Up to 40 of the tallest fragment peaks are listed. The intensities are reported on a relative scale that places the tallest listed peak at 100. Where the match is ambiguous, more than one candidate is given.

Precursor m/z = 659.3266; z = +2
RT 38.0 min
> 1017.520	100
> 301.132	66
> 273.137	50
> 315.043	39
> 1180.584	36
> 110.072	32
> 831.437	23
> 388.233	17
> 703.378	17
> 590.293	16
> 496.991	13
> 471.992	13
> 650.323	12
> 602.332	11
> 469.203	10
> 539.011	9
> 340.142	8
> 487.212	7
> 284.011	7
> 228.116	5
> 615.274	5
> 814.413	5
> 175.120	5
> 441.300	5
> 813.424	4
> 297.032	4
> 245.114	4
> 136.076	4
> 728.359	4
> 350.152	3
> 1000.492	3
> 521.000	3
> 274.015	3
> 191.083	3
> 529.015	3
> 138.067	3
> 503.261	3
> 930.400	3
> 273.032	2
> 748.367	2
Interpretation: HYWQLSDVNR
Reliability: 0.99
Chemical formula: C59H84N18O17; Error: +9.5 ppm; Explained intensity: 75%; From protein: Phosphatidylinositol-3-phosphate phosphatase MTMR7 (MTMR7, Q9Y216); Species: Homo sapiens; Order not shown by the fragments: V8-N9
Assigned peaks:
> 1017.520	100 = y8
> 301.132	66 = b2
> 273.137	50 = a2
> 315.043	39 = ?
> 1180.584	36 = y9
> 110.072	32 = Imm-H
> 831.437	23 = y7
> 388.233	17 = y3
> 703.378	17 = y6
> 590.293	16 = y5
> 496.991	13 = ?
> 471.992	13 = ?
> 650.323	12 = precursor-H2O 2+
> 602.332	11 = ?
> 469.203	10 = b3-H2O
> 539.011	9 = ?
> 340.142	8 = ?
> 487.212	7 = b3
> 284.011	7 = ?
> 228.116	5 = ?
> 615.274	5 = b4
> 814.413	5 = y7-NH3
> 175.120	5 = y1
> 441.300	5 = ?
> 813.424	4 = y7-H2O
> 297.032	4 = ?
> 245.114	4 = ?
> 136.076	4 = Imm-Y
> 728.359	4 = b5
> 350.152	3 = internal-YW
> 1000.492	3 = y8-NH3
> 521.000	3 = ?
> 274.015	3 = ?
> 191.083	3 = ?
> 529.015	3 = ?
> 138.067	3 = ?
> 503.261	3 = y4
> 930.400	3 = ?
> 273.032	2 = ?
> 748.367	2 = ?

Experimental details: The sample was sourced from Homo sapiens. Precursor fragmentation: HCD.